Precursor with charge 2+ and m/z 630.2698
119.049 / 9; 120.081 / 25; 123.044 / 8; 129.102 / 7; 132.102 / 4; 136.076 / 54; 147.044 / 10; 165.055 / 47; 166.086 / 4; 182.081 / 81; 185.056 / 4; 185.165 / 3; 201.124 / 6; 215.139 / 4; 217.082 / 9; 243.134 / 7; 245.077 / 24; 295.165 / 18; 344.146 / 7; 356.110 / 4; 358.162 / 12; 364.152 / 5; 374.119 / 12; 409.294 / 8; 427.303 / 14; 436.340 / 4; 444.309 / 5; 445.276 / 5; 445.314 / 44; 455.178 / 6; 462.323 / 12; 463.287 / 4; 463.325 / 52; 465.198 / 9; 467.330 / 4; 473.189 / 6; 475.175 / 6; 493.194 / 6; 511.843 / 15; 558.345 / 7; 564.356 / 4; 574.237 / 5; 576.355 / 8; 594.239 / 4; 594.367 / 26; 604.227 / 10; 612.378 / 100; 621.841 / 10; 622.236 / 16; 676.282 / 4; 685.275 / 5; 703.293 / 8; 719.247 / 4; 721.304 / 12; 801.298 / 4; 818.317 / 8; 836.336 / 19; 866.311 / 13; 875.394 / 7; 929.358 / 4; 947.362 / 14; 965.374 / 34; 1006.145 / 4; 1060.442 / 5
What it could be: {"FTDEEVDELY": "99%"}
Modified residues: none
Calculated monoisotopic mass: 1258.5241 Da
Intensity explained: 41%
Backbone bonds with an ion: 7 of 9
Neutral mass: 1258.525 Da
Residues whose order the peaks leave open: F1-D3
Assigned peaks:
- 182.08: y1
- 136.08: imm Y
- 965.37: b8
- 120.08: imm F
- 836.34: b7
- 295.17: y2
- 622.24: b5
- 947.36: b8-H2O
- 374.12: internal-DEE
- 721.30: b6
- 358.16: internal-EEV
- 604.23: b5-H2O
- 465.20: a4
- 703.29: b6-H2O
- 818.32: b7-H2O
- 344.15: internal-EVD
- 473.19: internal-DEEV
- 493.19: b4
- 1060.44: b9-H2O
- 364.15: b3
- 356.11: internal-DEE-H2O
- 594.24: a5

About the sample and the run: Derived from Homo sapiens. Experimental condition: material: primary tumor tissue (colon); clinical group: colorectal adenocarcinoma; extract: HLA class I peptides (W6/32 immunoprecipitation). The samples were not digested with a protease. For these measurements the instrument was Orbitrap Ascend.